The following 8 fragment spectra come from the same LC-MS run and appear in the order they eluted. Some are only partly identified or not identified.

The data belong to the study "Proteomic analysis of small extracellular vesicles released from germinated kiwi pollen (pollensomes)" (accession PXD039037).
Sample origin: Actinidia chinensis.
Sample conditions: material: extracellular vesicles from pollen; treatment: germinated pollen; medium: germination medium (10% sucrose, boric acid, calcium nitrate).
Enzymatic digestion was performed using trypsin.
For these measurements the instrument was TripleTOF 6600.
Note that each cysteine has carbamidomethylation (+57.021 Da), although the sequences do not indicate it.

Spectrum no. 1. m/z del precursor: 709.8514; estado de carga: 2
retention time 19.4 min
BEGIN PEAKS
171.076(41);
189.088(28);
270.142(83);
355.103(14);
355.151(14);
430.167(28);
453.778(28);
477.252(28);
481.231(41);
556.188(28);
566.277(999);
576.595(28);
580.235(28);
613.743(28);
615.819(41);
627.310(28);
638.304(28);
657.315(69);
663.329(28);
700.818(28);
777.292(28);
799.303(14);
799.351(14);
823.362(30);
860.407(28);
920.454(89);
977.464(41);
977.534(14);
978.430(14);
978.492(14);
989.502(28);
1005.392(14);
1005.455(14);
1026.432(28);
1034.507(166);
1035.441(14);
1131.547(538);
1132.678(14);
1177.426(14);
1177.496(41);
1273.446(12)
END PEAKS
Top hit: STVPGGPSVACSTAK, probability 0.90
Modifications: only the fixed ones; Molecular formula: C58H99N17O22S; Calculated monoisotopic mass: 1417.6871 Da; Precursor neutral mass: 1417.688 Da
Labelled peaks: 171.076: b2-H2O, 189.088: b2, 270.142: b3-H2O, 481.231: b6-H2O, 566.277: y12^2+, 615.819: y13^2+, 920.454: y9, 977.464: y10, 1034.507: y11, 1131.547: y12

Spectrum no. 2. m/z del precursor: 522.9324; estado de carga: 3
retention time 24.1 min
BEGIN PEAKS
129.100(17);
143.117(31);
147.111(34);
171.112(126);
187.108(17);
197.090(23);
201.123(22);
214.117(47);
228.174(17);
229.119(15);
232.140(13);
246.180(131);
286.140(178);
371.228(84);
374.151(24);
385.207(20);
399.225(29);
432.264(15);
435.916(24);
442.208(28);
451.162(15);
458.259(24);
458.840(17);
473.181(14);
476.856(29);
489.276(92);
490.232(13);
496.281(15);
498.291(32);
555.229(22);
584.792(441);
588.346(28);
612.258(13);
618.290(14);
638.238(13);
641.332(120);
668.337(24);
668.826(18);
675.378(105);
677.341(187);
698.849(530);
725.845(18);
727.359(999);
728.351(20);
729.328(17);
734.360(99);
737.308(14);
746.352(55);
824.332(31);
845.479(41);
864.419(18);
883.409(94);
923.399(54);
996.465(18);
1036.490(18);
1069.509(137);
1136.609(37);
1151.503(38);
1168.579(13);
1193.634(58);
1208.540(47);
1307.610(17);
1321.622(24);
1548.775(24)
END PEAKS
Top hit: LGDIVSVHQCPDVK, probability 0.90
Modifications: only the fixed ones; Molecular formula: C67H111N19O22S; Calculated monoisotopic mass: 1565.7872 Da; Precursor neutral mass: 1565.775 Da
Labelled peaks: 143.117: a2, 147.111: y1, 171.112: b2, 187.108: int. VS, 201.123: int. DI-CO, 229.119: int. DI, 246.180: y2, 286.140: b3, 371.228: a4, 385.207: int. GDIV, 399.225: b4, 442.208: y7^2+, 458.259: y4, 498.291: b5, 584.792: y10^2+, 618.290: y5, 641.332: y11^2+, 698.849: y12^2+, 727.359: y13^2+, 729.328: y6-NH3, 746.352: y6, 883.409: y7, 1069.509: y9, 1168.579: y10, 1321.622: b12
Apparently also in the isolation window: VNCGPGHGISVGSLGR (3+), giving 214.117: b2, 232.140: y2, 374.151: b3, 489.276: y5, 588.346: y6, 675.378: y7, 845.479: y9, 1136.609: y12, 1193.634: y13

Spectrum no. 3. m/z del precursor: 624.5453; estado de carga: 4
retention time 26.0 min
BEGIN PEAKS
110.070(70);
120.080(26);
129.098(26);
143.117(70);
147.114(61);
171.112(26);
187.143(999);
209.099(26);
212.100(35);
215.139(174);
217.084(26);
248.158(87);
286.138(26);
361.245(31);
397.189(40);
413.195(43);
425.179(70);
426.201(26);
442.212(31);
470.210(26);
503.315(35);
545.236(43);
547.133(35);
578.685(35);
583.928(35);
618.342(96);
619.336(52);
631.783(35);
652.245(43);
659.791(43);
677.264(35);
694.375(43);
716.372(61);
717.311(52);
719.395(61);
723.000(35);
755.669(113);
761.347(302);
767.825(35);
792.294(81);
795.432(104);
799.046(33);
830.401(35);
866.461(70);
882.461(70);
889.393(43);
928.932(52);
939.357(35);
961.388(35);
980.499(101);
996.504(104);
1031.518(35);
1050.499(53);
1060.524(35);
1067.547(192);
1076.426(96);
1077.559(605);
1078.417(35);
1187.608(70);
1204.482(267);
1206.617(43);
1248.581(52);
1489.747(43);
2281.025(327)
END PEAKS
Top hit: TLDTAHHDDFHQPNFTDAAITK, probability 0.99
Modifications: none; Molecular formula: C109H159N31O37; Calculated monoisotopic mass: 2494.1513 Da; Precursor neutral mass: 2494.152 Da
Labelled peaks: 110.070: immonium H, 120.080: immonium F, 147.114: y1, 187.143: a2, 215.139: b2, 217.084: int. DT, 248.158: y2, 361.245: y3, 413.195: b4-H2O, 425.179: int. DTAH, 503.315: y5, 618.342: y6, 719.395: y7, 866.461: y8, 928.932: y16^2+, 980.499: y9, 1060.524: y10-NH3, 1077.559: y10, 1187.608: y11-H2O, 1489.747: y13, 2281.025: y20

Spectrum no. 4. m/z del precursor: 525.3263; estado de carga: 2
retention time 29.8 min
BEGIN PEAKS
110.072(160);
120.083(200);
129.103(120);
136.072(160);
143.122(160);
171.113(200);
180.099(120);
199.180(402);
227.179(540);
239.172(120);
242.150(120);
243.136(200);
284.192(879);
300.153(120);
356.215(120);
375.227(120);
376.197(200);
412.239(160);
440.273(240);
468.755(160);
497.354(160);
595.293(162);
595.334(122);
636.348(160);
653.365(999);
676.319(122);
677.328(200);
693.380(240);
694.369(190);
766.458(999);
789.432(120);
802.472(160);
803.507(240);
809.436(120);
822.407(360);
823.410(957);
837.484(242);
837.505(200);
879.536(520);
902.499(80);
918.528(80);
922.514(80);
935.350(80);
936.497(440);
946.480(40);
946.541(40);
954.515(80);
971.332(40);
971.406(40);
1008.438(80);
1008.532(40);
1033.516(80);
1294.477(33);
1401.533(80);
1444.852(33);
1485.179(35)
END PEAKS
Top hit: GLLLQIAGHK, probability 0.40
Precursor neutral mass: 1048.638 Da
Labelled peaks: 110.072: immonium H, 129.103: y1-H2O, 171.113: b2, 242.150: int. IAG, 284.192: b3, 440.273: y8^2+, 636.348: y6-NH3, 653.365: y6, 766.458: y7, 879.536: y8

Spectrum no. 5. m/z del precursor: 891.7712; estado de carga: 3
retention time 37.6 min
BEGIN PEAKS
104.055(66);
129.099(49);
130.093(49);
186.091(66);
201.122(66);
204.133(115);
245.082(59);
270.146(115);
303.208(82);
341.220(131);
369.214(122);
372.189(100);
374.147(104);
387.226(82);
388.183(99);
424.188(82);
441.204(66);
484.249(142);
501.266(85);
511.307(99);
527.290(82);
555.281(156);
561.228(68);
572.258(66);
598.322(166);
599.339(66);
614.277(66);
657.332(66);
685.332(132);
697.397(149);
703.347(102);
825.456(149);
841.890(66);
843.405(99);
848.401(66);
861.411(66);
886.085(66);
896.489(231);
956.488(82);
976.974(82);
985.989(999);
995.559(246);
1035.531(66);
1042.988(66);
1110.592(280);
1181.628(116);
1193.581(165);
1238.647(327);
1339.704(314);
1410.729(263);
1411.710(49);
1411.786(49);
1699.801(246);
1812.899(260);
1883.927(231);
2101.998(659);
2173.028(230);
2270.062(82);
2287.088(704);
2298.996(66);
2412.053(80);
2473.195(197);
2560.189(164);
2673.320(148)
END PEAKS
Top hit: ISSVNAMSALCEATGADVAQVSHAVGK, probability 0.99
Modifications: only the fixed ones; Molecular formula: C110H185N33O40S2; Calculated monoisotopic mass: 2672.2898 Da; Precursor neutral mass: 2672.292 Da
Labelled peaks: 104.055: immonium M, 201.122: b2, 204.133: y2, 270.146: b3-H2O, 303.208: y3, 369.214: b4-H2O, 372.189: int. SVNA, 387.226: b4, 388.183: int. SSVN, 484.249: b5-NH3, 501.266: b5, 511.307: y5, 555.281: b6-NH3, 598.322: y6, 685.332: b7-H2O, 697.397: y7, 703.347: b7, 825.456: y8, 841.890: y17-NH3^2+, 843.405: b9-H2O, 861.411: b9, 886.085: parent-NH3^3+, 896.489: y9, 956.488: b10-H2O, 976.974: y20-H2O^2+, 985.989: y20^2+, 995.559: y10, 1042.988: y21-NH3^2+, 1110.592: y11, 1181.628: y12, 1193.581: y24^2+, 1238.647: y13, 1339.704: y14, 1410.729: y15, 1699.801: y17, 1812.899: y18, 1883.927: y19, 2101.998: y21, 2173.028: y22, 2270.062: y23-NH3, 2287.088: y23, 2473.195: y25, 2560.189: y26

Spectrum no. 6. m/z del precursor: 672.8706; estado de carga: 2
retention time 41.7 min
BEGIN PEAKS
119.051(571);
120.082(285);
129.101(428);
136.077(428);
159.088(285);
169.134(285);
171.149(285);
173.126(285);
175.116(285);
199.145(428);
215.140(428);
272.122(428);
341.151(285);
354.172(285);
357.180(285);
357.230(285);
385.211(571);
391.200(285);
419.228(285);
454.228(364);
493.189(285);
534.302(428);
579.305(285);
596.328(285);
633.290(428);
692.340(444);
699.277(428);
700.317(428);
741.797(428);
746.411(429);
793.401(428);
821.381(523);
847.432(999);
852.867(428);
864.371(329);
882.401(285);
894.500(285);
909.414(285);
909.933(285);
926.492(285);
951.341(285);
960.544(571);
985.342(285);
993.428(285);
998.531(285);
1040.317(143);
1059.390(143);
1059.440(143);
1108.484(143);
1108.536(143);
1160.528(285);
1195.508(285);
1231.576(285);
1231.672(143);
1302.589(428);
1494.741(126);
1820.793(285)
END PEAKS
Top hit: VGDILTLLESER, probability 0.65
Precursor neutral mass: 1343.727 Da
Labelled peaks: 129.101: a2, 175.116: y1, 272.122: b3, 385.211: b4, 391.200: y3, 746.411: y6, 960.544: y8

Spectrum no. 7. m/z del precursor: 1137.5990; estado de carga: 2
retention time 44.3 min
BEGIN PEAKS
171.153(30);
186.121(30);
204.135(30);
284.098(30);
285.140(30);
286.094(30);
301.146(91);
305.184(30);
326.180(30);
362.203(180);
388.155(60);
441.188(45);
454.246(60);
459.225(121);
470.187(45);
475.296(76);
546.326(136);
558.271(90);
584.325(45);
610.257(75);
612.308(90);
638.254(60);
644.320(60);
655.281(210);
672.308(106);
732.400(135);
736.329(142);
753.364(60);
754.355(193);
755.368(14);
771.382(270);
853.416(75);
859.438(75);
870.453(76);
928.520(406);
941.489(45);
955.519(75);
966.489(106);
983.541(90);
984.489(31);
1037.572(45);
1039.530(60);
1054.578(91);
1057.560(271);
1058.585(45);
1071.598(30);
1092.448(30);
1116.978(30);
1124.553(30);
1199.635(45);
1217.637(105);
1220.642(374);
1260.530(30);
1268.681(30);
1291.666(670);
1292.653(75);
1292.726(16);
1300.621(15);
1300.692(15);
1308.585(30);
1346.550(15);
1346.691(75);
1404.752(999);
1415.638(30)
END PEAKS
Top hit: VSNWANVVLAYEPVWAIGTGK, probability 0.99
Modifications: none; Molecular formula: C107H160N26O29; Calculated monoisotopic mass: 2273.1845 Da; Precursor neutral mass: 2273.183 Da
Labelled peaks: 204.135: y2, 301.146: b3, 305.184: y3, 362.203: y4, 454.246: int. PVWA, 475.296: y5, 546.326: y6, 558.271: b5, 644.320: a6, 655.281: b6-NH3, 672.308: b6, 732.400: y7, 753.364: b7-H2O, 754.355: b7-NH3, 771.382: b7, 853.416: b8-NH3, 870.453: b8, 928.520: y9, 966.489: b9-NH3, 983.541: b9, 1054.578: b10, 1057.560: y10, 1199.635: b11-H2O, 1217.637: b11, 1220.642: y11, 1291.666: y12, 1346.691: b12, 1404.752: y13

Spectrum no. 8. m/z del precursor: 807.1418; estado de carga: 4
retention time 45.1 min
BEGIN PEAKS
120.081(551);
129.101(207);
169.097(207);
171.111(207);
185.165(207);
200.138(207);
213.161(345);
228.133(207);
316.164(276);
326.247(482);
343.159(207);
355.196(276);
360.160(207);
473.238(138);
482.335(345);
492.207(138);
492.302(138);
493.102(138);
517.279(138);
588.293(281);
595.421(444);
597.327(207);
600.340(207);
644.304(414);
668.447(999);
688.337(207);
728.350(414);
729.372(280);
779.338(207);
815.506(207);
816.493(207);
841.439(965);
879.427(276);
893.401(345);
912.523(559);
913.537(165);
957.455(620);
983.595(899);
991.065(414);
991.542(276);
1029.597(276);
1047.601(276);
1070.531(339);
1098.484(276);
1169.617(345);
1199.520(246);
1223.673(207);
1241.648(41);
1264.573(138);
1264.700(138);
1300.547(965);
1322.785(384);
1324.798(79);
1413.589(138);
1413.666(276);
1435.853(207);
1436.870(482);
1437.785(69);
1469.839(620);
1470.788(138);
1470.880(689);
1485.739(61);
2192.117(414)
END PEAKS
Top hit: VALQSDDVELVAVNDPFITTDYMTYMFK, probability 0.90
Modifications: none; Molecular formula: C146H221N31O47S2; Calculated monoisotopic mass: 3224.5298 Da; Precursor neutral mass: 3224.538 Da
Labelled peaks: 120.081: immonium F, 171.111: b2, 360.160: int. DPF, 588.293: y4, 957.455: b9, 1070.531: b10, 1098.484: y8, 1169.617: b11, 1199.520: y9, 1300.547: y10, 1413.666: y11